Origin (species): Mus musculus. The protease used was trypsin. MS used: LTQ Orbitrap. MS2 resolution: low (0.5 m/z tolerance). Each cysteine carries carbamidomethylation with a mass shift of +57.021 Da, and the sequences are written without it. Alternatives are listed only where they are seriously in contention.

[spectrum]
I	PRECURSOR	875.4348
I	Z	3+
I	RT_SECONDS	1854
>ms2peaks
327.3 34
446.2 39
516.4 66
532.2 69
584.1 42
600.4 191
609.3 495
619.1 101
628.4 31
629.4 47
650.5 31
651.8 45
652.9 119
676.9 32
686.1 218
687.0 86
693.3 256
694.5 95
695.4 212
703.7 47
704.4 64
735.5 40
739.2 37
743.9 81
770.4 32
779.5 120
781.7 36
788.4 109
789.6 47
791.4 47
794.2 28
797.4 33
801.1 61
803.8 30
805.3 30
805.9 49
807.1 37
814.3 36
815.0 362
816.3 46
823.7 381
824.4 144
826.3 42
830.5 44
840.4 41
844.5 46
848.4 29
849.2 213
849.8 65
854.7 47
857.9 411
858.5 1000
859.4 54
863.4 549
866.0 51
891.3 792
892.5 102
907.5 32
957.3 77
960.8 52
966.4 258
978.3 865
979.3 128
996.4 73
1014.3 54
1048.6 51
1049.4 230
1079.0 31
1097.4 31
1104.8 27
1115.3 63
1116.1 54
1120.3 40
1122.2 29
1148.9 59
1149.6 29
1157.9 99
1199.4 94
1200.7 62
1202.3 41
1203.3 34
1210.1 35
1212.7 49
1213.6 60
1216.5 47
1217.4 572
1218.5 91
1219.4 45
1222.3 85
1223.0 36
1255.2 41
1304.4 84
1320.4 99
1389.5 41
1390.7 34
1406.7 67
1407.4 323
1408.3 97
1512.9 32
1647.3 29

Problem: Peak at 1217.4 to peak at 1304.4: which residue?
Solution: Here the gap is 87.0, a match for serine (S) with its residue mass of 87.0.

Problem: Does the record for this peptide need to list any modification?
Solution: Yes - a heavy SILAC label on K2 and a heavy SILAC label on R26.

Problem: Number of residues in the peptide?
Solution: Residues: 26.

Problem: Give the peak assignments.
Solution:
- y6, 693.3
- y7 +T, 794.2
- y8 +P, 891.3
- y9 +S, 978.3
- y10 +A, 1049.4
- y12 +PA, 1217.4
- y12 2+, 609.3
- y13 +S, 1304.4
- y13 2+, 652.9
- y24 2+, 1210.1
- b13, 1320.4
- b14 +S, 1407.4
- b14 2+, 704.4
- b16 2+ +PA, 788.4
- b17 2+ +A, 823.7
- b20 2+ +SPT, 966.4
- b22 2+ +PQ, 1079.0
- b24 2+ +SA, 1157.9
- b25 2+ +E, 1222.3
- y12-H2O, 1199.4
- b14-H2O, 1389.5
- b14-H2O 2+, 695.4
- b15-H2O 2+, 743.9
- b17-H2O 2+, 815.0
- b18-H2O 2+, 858.5
- y9 13C, 979.3
- y12 13C, 1218.5
- b14-H2O 13C, 1390.7
- b14 13C, 1408.3

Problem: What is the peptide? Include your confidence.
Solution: AK[Label:13C(6)]PAAQSEEETATSPAASPTPQSAER[Label:13C(6)], firm, 99%

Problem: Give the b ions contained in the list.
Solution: b13, b14, b16, b17, b20, b22, b24 and b25.

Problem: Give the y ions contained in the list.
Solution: y6, y7, y8, y9, y10, y12, y13 and y24.